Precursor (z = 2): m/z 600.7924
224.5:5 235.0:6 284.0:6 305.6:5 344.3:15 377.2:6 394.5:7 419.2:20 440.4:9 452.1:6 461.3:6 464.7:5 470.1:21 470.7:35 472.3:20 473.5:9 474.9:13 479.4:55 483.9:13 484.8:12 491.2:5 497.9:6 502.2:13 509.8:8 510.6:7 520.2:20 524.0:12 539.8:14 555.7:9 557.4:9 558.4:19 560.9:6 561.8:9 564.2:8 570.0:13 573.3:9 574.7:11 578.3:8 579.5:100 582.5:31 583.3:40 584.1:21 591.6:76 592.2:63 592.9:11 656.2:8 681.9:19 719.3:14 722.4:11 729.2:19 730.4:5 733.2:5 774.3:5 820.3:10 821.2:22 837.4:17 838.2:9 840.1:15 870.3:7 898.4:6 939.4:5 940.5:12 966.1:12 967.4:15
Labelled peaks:
| m/z | ion |
|---|---|
| 344.3 | y2 |
| 472.3 | y3 |
| 722.4 | y5 |
| 837.4 | y6 |
| 419.2 | y6++ |
| 483.9 | y7++ |
| 557.4 | y8++ |
| 235.0 | b2 |
| 479.4 | b4 |
| 729.2 | b6 |
| 461.3 | b4-H2O |
| 591.6 | prec-H2O++ |
| 730.4 | b6 isotope |
| 838.2 | y6 isotope |
Possible identities: {"SFEDIHQYR(+6.02)": "99%"}
Calculated monoisotopic mass: 1199.5667 Da
Share of listed intensity explained: 27%
Backbone bonds with an ion: 6 of 8
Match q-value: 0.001

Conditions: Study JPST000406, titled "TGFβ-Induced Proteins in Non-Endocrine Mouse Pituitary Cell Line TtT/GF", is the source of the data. The biological material was derived from Mus musculus. Sample details: strain: TtT/GF; material: cultured cells; silac mix: vehicle (light) and TGFβ (heavy); fraction: fraction 8. Cleavage enzyme: trypsin. Analysis was carried out on LTQ Orbitrap. Fragment masses are of low resolution, good to about 0.5 m/z.